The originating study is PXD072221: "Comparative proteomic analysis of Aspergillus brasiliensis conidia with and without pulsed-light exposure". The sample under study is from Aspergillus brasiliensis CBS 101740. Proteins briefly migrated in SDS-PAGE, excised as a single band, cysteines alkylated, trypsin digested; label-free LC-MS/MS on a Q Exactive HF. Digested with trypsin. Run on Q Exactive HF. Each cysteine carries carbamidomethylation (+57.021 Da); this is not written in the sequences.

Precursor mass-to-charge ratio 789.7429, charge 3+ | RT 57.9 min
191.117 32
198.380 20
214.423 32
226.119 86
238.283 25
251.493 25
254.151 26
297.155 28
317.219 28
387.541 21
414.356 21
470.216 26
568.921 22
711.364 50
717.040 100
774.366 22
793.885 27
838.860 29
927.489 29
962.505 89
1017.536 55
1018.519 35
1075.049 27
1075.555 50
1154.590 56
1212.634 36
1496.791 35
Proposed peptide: FAPQANEITLQHEELTVEGIK, 90%
PTMs: none
Calculated monoisotopic mass: 2366.2118 Da
Mass error: -2.1 ppm
Backbone bonds with an ion: 6 of 20
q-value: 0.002
Protein match: RNA helicase (ASPBRDRAFT_47350, A0A1L9U831)
Protein positions: 273-293
Species: Aspergillus brasiliensis
Annotation:
191.117 32 a2
198.380 20 unassigned
214.423 32 unassigned
226.119 86 unassigned
238.283 25 unassigned
251.493 25 unassigned
254.151 26 unassigned
297.155 28 int(APQ)
317.219 28 y3
387.541 21 unassigned
414.356 21 unassigned
470.216 26 unassigned
568.921 22 unassigned
711.364 50 unassigned
717.040 100 y19^3
774.366 22 unassigned
793.885 27 unassigned
838.860 29 unassigned
927.489 29 unassigned
962.505 89 y17^2
1017.536 55 y9
1018.519 35 unassigned
1075.049 27 y19^2
1075.555 50 y19^2 iso1
1154.590 56 y10
1212.634 36 unassigned
1496.791 35 y13